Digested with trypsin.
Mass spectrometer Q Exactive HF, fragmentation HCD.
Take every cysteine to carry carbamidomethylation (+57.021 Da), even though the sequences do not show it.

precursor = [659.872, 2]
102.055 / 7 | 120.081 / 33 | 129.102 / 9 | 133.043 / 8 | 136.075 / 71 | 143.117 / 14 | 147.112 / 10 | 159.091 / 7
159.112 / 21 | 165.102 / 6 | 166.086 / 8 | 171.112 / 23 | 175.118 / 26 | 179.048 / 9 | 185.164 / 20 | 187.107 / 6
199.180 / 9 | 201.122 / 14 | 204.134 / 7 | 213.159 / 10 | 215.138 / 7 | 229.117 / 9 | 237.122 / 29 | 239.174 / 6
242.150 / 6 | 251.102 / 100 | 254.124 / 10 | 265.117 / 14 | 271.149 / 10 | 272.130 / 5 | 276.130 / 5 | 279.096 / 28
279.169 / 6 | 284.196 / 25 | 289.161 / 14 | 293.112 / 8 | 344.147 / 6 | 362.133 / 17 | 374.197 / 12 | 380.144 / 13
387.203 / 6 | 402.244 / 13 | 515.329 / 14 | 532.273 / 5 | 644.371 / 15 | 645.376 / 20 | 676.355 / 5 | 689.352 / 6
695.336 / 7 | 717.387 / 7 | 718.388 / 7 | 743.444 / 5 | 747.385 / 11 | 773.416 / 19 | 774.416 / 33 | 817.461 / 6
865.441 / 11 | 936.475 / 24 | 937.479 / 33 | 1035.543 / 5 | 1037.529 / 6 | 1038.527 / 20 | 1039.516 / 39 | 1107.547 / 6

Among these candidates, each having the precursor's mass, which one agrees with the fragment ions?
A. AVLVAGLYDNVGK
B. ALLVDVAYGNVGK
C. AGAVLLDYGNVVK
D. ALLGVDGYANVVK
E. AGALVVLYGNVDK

Result: A, AVLVAGLYDNVGK.

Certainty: almost certain
Fragment annotation:
m/z 129.102: y1-H2O
m/z 136.075: imm(Y)
m/z 143.117: a2
m/z 147.112: y1
m/z 171.112: b2
m/z 187.107: y2-NH3
m/z 204.134: y2
m/z 242.150: internal AGL
m/z 284.196: b3
m/z 532.273: y5
m/z 695.336: y6
m/z 865.441: y8
m/z 936.475: y9
m/z 1035.543: y10